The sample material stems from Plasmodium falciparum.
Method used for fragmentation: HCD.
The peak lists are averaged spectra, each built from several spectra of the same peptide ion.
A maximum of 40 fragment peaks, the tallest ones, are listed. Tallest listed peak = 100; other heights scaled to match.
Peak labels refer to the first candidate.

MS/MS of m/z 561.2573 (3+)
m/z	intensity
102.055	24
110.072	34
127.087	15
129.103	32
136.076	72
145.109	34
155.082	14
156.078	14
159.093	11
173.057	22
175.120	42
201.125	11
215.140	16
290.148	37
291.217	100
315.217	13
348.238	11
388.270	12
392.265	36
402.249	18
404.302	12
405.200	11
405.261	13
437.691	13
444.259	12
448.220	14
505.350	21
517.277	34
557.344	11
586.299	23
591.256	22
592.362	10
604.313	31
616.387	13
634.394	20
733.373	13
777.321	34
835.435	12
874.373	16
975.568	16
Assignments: E immonium at 102.06, tag ion at 145.11, W immonium at 159.09, y1 at 175.12, y2 at 290.15, b2 at 315.22, b3 at 402.25, y7++ at 437.69, b4 at 517.28, b5-H2O at 586.30, y4 at 591.26, b5 at 604.31, b6-H2O at 733.37, y6 at 777.32, y7 at 874.37
Matches: {"[+144.1021]-AVSDSFGPGEWDDR": "very strong"}
Monoisotopic mass: 1680.7502 Da; Share of listed intensity explained: 40%